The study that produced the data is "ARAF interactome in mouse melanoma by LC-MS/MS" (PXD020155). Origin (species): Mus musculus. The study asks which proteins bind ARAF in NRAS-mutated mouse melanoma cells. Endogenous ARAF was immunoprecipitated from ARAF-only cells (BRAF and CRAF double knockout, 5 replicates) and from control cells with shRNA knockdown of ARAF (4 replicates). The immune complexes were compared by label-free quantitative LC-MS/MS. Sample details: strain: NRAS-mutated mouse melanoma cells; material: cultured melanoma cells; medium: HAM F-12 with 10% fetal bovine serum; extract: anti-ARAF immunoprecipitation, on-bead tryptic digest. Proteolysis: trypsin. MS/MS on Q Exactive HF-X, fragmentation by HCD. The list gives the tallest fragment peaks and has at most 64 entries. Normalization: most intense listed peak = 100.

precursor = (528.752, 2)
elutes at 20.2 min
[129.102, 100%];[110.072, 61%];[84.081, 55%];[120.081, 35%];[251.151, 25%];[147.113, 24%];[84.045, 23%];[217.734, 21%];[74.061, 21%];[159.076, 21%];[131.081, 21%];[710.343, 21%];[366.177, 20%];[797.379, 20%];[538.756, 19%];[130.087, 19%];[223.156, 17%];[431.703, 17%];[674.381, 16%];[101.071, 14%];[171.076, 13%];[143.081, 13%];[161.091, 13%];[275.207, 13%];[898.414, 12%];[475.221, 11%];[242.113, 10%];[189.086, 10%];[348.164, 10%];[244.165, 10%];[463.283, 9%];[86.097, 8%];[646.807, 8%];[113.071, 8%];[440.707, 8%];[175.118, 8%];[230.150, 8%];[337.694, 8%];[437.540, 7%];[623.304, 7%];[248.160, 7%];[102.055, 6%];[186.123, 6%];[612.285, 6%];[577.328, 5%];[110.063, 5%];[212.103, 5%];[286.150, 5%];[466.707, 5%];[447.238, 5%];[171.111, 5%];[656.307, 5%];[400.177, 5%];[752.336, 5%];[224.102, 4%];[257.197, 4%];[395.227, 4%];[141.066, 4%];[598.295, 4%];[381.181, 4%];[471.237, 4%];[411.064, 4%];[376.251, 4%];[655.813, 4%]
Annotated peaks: 129.10 -> y1-H2O, 84.08 -> imm K-NH3, 120.08 -> imm F, 147.11 -> y1, 74.06 -> imm T, 159.08 -> b2, 131.08 -> a2, 710.34 -> y6, 797.38 -> y7, 130.09 -> y1-NH3, 898.41 -> y8, 242.11 -> b3-H2O, 440.71 -> y8-H2O^2, 230.15 -> y2-H2O, 623.30 -> y5, 248.16 -> y2, 395.23 -> y3, 141.07 -> b2-H2O
Peptide: ASTSSNNFTK
Estimated confidence: 99%
Lower-ranked matches: -
Modified residues: none
Elemental formula: C43H69N13O18
Bonds covered: 7 of 9
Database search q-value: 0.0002
Protein: Transcription initiation factor TFIID subunit 3 (Taf3, Q5HZG4)
Taxon: Mus musculus